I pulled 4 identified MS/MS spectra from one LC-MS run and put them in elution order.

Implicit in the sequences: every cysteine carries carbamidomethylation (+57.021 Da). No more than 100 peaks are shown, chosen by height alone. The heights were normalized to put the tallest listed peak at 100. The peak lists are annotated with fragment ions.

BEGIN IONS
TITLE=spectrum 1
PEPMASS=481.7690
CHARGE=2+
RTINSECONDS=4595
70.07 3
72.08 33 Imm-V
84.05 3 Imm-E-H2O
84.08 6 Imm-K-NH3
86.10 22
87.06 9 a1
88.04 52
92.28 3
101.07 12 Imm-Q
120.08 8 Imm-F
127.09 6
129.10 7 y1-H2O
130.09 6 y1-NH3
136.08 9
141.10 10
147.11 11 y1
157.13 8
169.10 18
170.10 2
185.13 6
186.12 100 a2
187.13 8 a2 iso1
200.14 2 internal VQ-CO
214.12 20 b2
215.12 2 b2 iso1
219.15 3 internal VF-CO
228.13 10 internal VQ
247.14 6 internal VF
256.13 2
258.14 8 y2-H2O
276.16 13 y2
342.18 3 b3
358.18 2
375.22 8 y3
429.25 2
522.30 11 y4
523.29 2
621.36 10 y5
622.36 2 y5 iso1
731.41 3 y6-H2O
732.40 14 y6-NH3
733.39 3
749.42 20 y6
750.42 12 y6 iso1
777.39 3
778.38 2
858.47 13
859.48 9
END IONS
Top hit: NVQVFVEK, probability 99%

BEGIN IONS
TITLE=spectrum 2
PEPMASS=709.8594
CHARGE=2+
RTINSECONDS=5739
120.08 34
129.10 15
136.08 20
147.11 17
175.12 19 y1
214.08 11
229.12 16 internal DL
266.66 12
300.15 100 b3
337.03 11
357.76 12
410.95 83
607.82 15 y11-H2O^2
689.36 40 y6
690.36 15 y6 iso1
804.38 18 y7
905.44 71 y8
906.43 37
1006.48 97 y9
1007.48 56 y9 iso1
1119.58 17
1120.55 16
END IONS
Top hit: ADLLTTDSAQIDR, probability 99%

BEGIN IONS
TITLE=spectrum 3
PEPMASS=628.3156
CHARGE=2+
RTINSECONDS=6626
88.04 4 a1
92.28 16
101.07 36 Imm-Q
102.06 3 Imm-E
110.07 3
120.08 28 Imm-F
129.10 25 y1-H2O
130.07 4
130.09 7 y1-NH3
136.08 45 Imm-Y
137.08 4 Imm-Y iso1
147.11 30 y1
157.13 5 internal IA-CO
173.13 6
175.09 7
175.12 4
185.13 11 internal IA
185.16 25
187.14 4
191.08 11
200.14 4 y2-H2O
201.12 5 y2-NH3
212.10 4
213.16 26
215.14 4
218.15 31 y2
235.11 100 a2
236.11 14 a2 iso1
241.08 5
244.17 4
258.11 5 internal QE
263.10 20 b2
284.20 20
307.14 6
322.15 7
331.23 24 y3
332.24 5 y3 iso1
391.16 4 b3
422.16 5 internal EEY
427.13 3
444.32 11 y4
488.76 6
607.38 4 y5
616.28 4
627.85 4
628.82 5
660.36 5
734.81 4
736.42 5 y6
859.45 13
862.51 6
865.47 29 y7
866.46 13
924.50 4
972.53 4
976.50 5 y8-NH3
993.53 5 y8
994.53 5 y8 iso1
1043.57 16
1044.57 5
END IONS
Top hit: DFQEEYIIAK, probability 99%

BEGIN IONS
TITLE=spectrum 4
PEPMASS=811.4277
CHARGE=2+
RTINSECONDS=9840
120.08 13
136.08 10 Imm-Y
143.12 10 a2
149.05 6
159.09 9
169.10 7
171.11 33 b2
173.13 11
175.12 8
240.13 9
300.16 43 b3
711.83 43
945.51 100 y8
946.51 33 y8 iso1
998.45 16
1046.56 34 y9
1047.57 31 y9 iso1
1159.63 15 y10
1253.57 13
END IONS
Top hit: VAEYLTPTLMDQLK, probability 90%

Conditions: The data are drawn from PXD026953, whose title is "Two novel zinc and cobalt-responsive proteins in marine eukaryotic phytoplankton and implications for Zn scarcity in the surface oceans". The study asks how marine diatoms respond at the proteome level to scarce zinc and cobalt, and identifies two Zn/Co responsive proteins (ZCRP-A and ZCRP-B). In this dataset, Thalassiosira pseudonana cultures grown with added zinc (no cobalt) or with a range of added cobalt (no zinc) were analysed by label-free global proteomics. Sample conditions: organism: Thalassiosira pseudonana; strain: CCMP1335; material: whole cells; treatment: zinc added (no cobalt); time: log phase; medium: EDTA-buffered trace metal seawater medium. The protein sample was treated with trypsin for digestion. What were the spectra measured on? Q Exactive.